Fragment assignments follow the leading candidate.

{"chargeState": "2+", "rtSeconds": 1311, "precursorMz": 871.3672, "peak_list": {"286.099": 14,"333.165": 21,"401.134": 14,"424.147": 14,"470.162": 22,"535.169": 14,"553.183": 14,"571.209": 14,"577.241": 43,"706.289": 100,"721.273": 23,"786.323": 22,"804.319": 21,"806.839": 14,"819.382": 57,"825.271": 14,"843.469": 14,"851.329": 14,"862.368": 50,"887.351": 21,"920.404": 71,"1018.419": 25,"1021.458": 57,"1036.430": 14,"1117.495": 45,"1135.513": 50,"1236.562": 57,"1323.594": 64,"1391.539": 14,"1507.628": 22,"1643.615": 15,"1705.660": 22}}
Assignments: 286.099: b_3-H2O+, 401.134: b_4-H2O+, 577.241: y_5+, 706.289: y_6+, 721.273: b_7+, 806.839: y_15++, 819.382: y_7+, 862.368: precursor-H2O++, 920.404: y_8+, 1018.419: b_10-H2O+, 1021.458: y_9+, 1036.430: b_10+, 1117.495: y_10-H2O+, 1135.513: y_10+, 1236.562: y_11+, 1323.594: y_12+, 1391.539: b_13-H2O+, 1507.628: y_14-H2O+
Top hit: ESSDSTNTTIEDEDAK
Conf.: very strong, 99%
Close rivals: none in contention
Mods: none
Elemental formula: C67H108N18O36
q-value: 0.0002
Source protein: Calcium/calmodulin-dependent protein kinase type II subunit beta (Camk2b, P28652)
Order taken from the database: S2-D4, D12-K16

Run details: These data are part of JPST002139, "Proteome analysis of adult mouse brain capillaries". The sample originates from Mus musculus. Conditions of this sample: time: adult. The peptides come from proteins digested with trypsin. Mass spectrometer: TripleTOF 5600.